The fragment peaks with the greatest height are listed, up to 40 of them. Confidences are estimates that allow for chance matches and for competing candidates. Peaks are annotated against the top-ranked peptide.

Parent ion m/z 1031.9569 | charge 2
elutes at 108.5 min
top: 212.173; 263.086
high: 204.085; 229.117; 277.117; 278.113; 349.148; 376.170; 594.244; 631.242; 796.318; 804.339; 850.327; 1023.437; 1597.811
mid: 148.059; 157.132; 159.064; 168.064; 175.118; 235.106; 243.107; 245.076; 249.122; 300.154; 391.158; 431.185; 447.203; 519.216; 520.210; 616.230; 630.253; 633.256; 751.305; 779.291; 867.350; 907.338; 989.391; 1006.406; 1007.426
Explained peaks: 148.059 y1+, 263.086 y2+, 376.170 y3+, 447.203 y4+, 277.117 b2+, 391.158 b3+, 519.216 b4+, 633.256 b5+, 796.318 b6+, 867.350 b7+, 1023.437 b9+, 245.076 y2-H2O+, 616.230 b5-NH3+, 779.291 b6-NH3+, 850.327 b7-NH3+, 907.338 b8-NH3+, 1006.406 b9-NH3+, 249.122 a2+, 229.117 LD internal, 235.106 YA internal, 243.107 NQ internal, 278.113 NY internal, 300.154 ALD internal, 349.148 NYA internal, 431.185 TTNN internal, 520.210 NQNY internal
Sequence: FENQNYAGVTTNNYALDE
Posterior probability: 0.99
Alternative assignments: none in contention
Chemical formula: C89H127N23O34
Calculated monoisotopic mass: 2061.8916 Da
Intensity explained: 62%
Bond coverage: 11 of 17
From protein: Photosystem I reaction center subunit IV, chloroplastic (PSAE, P12352)
Position in protein: 75-92
Organism: Chlamydomonas reinhardtii
Measured neutral mass: 2061.899 Da
Termini: one end was not made by the enzyme

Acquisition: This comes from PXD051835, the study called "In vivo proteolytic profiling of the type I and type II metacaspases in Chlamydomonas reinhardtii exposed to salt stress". Derived from Chlamydomonas reinhardtii. Conditions of this sample: material: cells; extract: N-terminal peptides enriched by strong cation exchange; mix: wild type (light label) and metacaspase mutant (heavy label). Proteins were subjected to digestion with trypsin. MS instrument: Q Exactive HF | fragmentation: HCD.